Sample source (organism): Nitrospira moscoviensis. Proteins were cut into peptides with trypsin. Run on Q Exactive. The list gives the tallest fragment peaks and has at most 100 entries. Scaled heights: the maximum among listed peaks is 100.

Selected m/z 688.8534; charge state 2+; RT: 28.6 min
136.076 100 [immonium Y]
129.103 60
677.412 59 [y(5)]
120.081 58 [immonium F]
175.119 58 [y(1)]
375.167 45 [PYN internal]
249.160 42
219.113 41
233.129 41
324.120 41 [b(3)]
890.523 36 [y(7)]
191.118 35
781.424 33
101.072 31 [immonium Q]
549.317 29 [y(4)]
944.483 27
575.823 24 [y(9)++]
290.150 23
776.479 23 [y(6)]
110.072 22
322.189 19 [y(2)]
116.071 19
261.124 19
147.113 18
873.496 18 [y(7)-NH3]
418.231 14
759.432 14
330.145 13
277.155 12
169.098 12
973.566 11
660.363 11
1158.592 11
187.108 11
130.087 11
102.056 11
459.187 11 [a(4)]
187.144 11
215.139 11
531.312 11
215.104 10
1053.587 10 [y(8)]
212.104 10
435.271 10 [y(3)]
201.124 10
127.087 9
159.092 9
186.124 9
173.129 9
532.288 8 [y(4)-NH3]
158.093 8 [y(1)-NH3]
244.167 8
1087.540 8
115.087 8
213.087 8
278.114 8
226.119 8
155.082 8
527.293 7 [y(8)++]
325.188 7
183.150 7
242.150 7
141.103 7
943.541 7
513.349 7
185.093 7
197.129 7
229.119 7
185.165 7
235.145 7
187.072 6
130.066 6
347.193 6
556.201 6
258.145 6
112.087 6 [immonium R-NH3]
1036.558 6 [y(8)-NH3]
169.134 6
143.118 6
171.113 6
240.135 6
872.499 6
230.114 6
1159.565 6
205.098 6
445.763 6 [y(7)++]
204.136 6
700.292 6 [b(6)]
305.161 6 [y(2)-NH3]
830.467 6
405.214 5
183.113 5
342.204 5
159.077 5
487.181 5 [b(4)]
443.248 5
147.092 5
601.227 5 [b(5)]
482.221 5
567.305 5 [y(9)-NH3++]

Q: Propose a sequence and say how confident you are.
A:
  [Gln->pyro-Glu]-QDPYNVKNIFR | almost certain, 99%
Likely interfering peptide: YLQTLVEIAAEK (2+, m/z 689.39): y(1) 147.113, b(2) 277.155, y(3) 347.193, b(3) 405.214, y(4) 418.231, y(5) 531.312